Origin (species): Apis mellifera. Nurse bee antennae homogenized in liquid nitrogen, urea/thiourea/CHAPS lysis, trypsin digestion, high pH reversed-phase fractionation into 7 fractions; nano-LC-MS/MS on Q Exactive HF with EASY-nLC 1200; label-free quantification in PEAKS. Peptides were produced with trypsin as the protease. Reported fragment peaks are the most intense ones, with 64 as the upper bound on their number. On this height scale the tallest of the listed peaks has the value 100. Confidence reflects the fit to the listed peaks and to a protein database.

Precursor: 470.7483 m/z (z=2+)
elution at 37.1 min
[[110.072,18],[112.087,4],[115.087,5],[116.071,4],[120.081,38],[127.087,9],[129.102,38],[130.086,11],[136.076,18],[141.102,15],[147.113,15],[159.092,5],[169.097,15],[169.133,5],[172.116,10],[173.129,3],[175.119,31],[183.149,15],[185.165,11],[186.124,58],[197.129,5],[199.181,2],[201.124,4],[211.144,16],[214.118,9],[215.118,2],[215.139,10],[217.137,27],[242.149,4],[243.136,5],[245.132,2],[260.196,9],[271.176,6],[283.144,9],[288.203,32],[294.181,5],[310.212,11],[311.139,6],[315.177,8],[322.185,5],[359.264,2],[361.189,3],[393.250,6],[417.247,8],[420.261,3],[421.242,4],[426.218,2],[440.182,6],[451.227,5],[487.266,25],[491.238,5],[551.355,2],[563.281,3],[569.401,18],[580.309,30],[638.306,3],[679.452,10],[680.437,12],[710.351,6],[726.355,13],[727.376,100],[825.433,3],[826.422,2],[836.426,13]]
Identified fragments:
ion	m/z
y1 +R	175.119
y2 +I	288.203
y3 +E	417.247
y4 +Y	580.309
y5 +F	727.376
b2 +NV	214.118
b3 +F	361.189
y2-NH3	271.176
y4-NH3	563.281
y5-NH3	710.351
a2	186.124
internal EI-CO	215.139
internal EI	243.136
internal FY-CO	283.144
internal FY	311.139
internal FYE	440.182
imm(R-NH3)	112.087
imm(F)	120.081
imm(Y)	136.076
Putative peptide: NVFYEIR, secure
Mass error: +0.7 ppm; Explained intensity: 48%; Cleavages seen: 5 of 6; Source protein: Krueppel homolog 2 (725957, A0A7M7GX76); Protein positions: 211-217; Precursor neutral mass: 939.482 Da; Residues whose order the peaks leave open: N1-V2